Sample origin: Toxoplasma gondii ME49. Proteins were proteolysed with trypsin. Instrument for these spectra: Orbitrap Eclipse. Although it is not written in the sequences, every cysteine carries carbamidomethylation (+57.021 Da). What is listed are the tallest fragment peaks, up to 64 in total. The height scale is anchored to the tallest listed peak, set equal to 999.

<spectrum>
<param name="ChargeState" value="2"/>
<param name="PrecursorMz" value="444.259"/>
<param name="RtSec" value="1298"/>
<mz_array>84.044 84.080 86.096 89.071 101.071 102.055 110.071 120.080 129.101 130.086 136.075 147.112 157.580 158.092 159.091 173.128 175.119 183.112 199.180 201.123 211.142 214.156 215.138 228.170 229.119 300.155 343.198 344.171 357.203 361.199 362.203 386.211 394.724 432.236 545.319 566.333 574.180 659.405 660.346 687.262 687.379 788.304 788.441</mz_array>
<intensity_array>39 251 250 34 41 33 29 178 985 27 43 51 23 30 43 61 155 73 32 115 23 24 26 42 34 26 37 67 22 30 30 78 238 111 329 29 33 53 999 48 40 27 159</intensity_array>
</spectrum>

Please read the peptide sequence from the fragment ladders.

The precursor at m/z 444.259 with charge 2+ has a neutral mass of 886.503 Da.

y series, C-terminal end first, starting from the mass of water plus a proton (19.018):
y1 175.119: +156.101 = R
y2 361.199: +186.080 = W
y3 432.236: +71.037 = A
y4 545.319: +113.083 = L/I
y5 660.346: +115.027 = D
y6 788.441: +128.095 = K
Step from the last y ion to MH+: 99.07 = V

From a start of one proton (1.007), the b ions read from the N-terminal end:
b2 228.170: +227.163 = a gap consistent with K + V
b3 343.198: +115.028 = D

VKDLAWR matches; calculated mass 886.502 Da. The steps do not tell L from I, so the letters chosen there are not shown by the ladders.

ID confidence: very strong, 99%
Interpreted peaks: y1 at 175.12, y2 at 361.20, y3 at 432.24, y4 at 545.32, y5 at 660.35, y6 at 788.44, y6++ at 394.72, b2 at 228.17, b3 at 343.20, b6++ at 357.20, y1-NH3 at 158.09, y2-NH3 at 344.17, y6-NH3++ at 386.21, b2-NH3 at 211.14, DL-CO internal at 201.12, DL internal at 229.12, DLA internal at 300.16, K-NH3 immonium at 84.08, L/I immonium at 86.10, W immonium at 159.09